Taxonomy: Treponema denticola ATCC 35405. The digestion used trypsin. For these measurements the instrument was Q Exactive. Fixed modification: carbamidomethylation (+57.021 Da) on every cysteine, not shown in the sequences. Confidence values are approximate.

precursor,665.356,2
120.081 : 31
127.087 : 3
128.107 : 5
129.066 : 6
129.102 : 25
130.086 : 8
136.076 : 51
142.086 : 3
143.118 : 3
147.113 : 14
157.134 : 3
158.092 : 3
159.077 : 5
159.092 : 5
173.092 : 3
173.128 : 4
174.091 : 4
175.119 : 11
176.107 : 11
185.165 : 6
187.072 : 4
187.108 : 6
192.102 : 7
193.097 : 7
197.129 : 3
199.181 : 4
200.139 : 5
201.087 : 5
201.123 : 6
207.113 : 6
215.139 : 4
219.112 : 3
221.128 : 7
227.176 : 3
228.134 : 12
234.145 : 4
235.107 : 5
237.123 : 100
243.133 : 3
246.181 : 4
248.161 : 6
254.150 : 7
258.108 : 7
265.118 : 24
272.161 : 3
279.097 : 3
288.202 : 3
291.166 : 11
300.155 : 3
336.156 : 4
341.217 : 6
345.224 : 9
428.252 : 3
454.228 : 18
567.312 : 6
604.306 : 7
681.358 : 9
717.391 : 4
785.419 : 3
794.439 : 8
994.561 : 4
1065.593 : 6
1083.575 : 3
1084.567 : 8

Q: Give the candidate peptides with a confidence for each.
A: TYASLINLYGSK (confidence 99%)

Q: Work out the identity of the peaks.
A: a2 237.12 | imm. Y 136.08 | y1-H2O 129.10 | b2 265.12 | y4 454.23 | y1 147.11 | internal-IN 228.13 | y3 291.17 | y6 681.36 | y1-NH3 130.09 | y7 794.44 | internal-ASL-H2O 254.15 | internal-LIN 341.22 | internal-YA-CO 207.11 | internal-SL 201.12 | y5 567.31 | y10 1065.59 | internal-IN-CO 200.14 | internal-AS 159.08 | internal-YA 235.11 | internal-SL-CO 173.13 | y9 994.56 | y2 234.15 | b3 336.16 | internal-LI-CO 199.18 | internal-ASL 272.16 | internal-SLIN 428.25 | internal-LI 227.18